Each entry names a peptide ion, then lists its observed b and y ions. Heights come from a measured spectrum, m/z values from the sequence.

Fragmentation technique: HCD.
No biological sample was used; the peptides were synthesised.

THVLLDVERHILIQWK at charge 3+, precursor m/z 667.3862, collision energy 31
147.113	34 "y1"
239.114	94 "b2"
333.192	27 "y2"
338.182	46 "b3"
451.266	10 "b4"
461.251	16 "y3"
574.335	10 "y4"
600.828	16 "b10^2+"
657.370	19 "b11^2+"
661.391	18 "y10^2+"
713.912	16 "b12^2+"
718.904	5 "y11^2+"
770.454	4 "b13^2+"
775.446	20 "y12^2+"
831.988	77 "y13^2+"
881.522	100 "y14^2+"

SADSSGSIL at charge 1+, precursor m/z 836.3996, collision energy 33
159.076	41 "b2"
245.186	18 "y2"
274.103	100 "b3"
332.218	2 "y3"
361.135	52 "b4"
448.167	19 "b5"
505.189	22 "b6"
592.221	40 "b7"
705.305	7 "b8"

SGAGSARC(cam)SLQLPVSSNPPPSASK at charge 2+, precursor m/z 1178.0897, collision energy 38
234.145	6 "y2"
305.182	3 "y3"
489.267	24 "y5"
586.320	90 "y6"
594.793	7 "b12^2+"
643.320	5 "b13^2+"
683.372	100 "y7"
747.320	4 "b8"
885.434	3 "b18^2+"
947.436	10 "b10"
1075.495	35 "b11"
1167.600	7 "y12"
1188.579	55 "b12"
1384.700	9 "b14"
1471.732	4 "b15"
1672.807	45 "b17"

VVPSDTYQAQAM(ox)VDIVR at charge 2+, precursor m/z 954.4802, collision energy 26
175.119	3 "y1"
199.144	1 "b2"
274.187	1 "y2"
387.271	1 "y3"
502.298	1 "y4"
601.367	1 "y5"
748.402	3 "y6"
819.439	5 "y7"
855.412	100 "y15^2+"
904.946	4 "y16^2+"
947.498	6 "y8"
1018.535	7 "y9"
1146.594	8 "y10"
1309.657	5 "y11"
1410.705	3 "y12"
1709.816	4 "y15"

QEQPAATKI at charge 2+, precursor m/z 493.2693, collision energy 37
132.102	14 "y1"
258.108	62 "b2"
260.197	86 "y2"
300.689	22 "y6^2+"
361.245	46 "y3"
386.167	22 "b3"
427.722	21 "b8^2+"
432.282	35 "y4"
503.319	31 "y5"
600.372	100 "y6"

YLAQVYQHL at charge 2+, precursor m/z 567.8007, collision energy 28
132.102	1 "y1"
269.161	25 "y2"
277.155	49 "b2"
280.645	1 "y4^2+"
330.179	1 "y5^2+"
348.192	11 "b3"
394.208	2 "y6^2+"
397.219	7 "y3"
429.727	4 "y7^2+"
476.250	6 "b4"
486.269	2 "y8^2+"
502.253	1 "b8^2+"
560.283	29 "y4"
575.319	4 "b5"
659.351	32 "y5"
738.382	1 "b6"
787.410	19 "y6"
858.447	100 "y7"
866.441	1 "b7"
971.531	11 "y8"

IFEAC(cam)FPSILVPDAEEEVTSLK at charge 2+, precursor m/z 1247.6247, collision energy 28
261.160	9 "b2"
347.229	2 "y3"
390.202	13 "b3"
448.277	8 "y4"
461.239	11 "b4"
547.345	3 "y5"
621.270	12 "b5"
676.388	2 "y6"
768.339	23 "b6"
805.430	5 "y7"
863.959	5 "y16^2+"
865.391	2 "b7"
937.493	6 "y17^2+"
952.423	5 "b8"
1005.510	13 "y9"
1017.509	2 "y18^2+"
1065.507	5 "b9"
1120.537	2 "y10"
1178.591	3 "b10"
1217.590	100 "y11"
1277.660	7 "b11"
1316.658	23 "y12"
1429.742	30 "y13"
1542.826	4 "y14"
1629.858	4 "y15"
1726.911	59 "y16"
1873.979	5 "y17"

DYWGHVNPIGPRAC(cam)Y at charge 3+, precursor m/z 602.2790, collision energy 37
182.081	8 "y1"
279.098	5 "b2"
333.655	1 "y5^2+"
342.112	2 "y2"
413.149	1 "y3"
436.688	3 "b7^2+"
465.177	1 "b3"
467.234	1 "y8^2+"
485.214	2 "b8^2+"
522.198	1 "b4"
569.250	1 "y4"
570.267	1 "b10^2+"
642.319	1 "y11^2+"
659.257	10 "b5"
666.303	19 "y5"
723.324	100 "y6"
758.326	12 "b6"
763.870	1 "y13^2+"
836.408	7 "y7"
872.369	37 "b7"
933.461	17 "y8"
969.421	1 "b8"
1047.504	11 "y9"
1146.572	4 "y10"

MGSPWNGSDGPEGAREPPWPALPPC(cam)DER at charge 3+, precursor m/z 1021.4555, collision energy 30
175.119	44 "y1"
276.101	16 "b3"
304.162	61 "y2"
579.219	13 "y4"
717.845	24 "y12^2+"
773.325	100 "y6"
886.409	18 "y7"
924.446	36 "y16^2+"
957.446	18 "y8"
988.968	16 "y17^2+"
1037.494	23 "y18^2+"
1054.499	94 "y9"
1066.005	68 "y19^2+"
1167.034	18 "y21^2+"
1195.545	54 "y22^2+"
1252.567	71 "y23^2+"
1337.631	19 "y11"
1345.606	13 "y24^2+"
1394.133	18 "y25^2+"
1434.683	24 "y12"

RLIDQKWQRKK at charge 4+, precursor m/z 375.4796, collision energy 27
147.113	4 "y1"
270.192	36 "b2"
280.187	1 "y4^2+"
291.852	2 "y6^3+"
334.538	16 "y7^3+"
372.881	3 "y8^3+"
373.227	21 "y5^2+"
383.277	14 "b3"
408.904	1 "b9^3+"
431.309	2 "y3"
437.275	15 "y6^2+"
451.602	5 "b10^3+"
498.303	100 "b4"
501.304	8 "y7^2+"
558.817	22 "y8^2+"
615.359	1 "y9^2+"
626.362	6 "b5"
745.447	6 "y5"

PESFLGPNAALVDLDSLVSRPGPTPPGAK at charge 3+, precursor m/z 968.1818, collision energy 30
147.113	4 "y1"
218.150	2 "y2"
227.103	58 "b2"
275.171	1 "y3"
314.135	60 "b3"
372.224	7 "y4"
461.203	50 "b4"
469.277	53 "y5"
532.796	3 "y11^2+"
570.325	1 "y6"
574.287	34 "b5"
582.330	2 "y12^2+"
631.309	12 "b6"
638.872	1 "y13^2+"
667.377	2 "y7"
682.388	15 "y14^2+"
724.399	1 "y8"
739.902	3 "y15^2+"
796.444	10 "y16^2+"
821.452	24 "y9"
842.404	2 "b8"
853.957	9 "y17^2+"
903.491	13 "y18^2+"
913.441	5 "b9"
960.033	17 "y19^2+"
977.553	4 "y10"
984.479	6 "b10"
995.552	19 "y20^2+"
1031.071	11 "y21^2+"
1041.547	3 "b20^2+"
1064.585	17 "y11"
1088.092	4 "y22^2+"
1097.563	3 "b11"
1136.618	50 "y23^2+"
1163.653	11 "y12"
1165.129	100 "y24^2+"
1196.631	2 "b12"
1217.634	4 "b24^2+"
1221.671	30 "y25^2+"
1276.737	3 "y13"
1295.205	7 "y26^2+"
1311.658	3 "b13"
1338.721	15 "y27^2+"
1363.769	11 "y14"
1403.243	2 "y28^2+"
1478.796	11 "y15"
1591.880	5 "y16"
1706.907	9 "y17"
1805.976	5 "y18"
1919.060	2 "y19"
1990.097	1 "y20"

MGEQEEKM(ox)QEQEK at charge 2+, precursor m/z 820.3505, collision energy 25
147.113	34 "y1"
276.155	26 "y2"
404.214	71 "y3"
446.170	35 "b4"
575.213	32 "b5"
661.798	100 "y10^2+"
682.776	26 "b11^2+"
726.320	37 "y11^2+"
747.298	100 "b12^2+"
754.830	71 "y12^2+"
808.351	63 "y6"
936.445	65 "y7"
1065.488	80 "y8"
1194.531	31 "y9"
1236.487	64 "b10"
1364.546	25 "b11"
1493.588	30 "b12"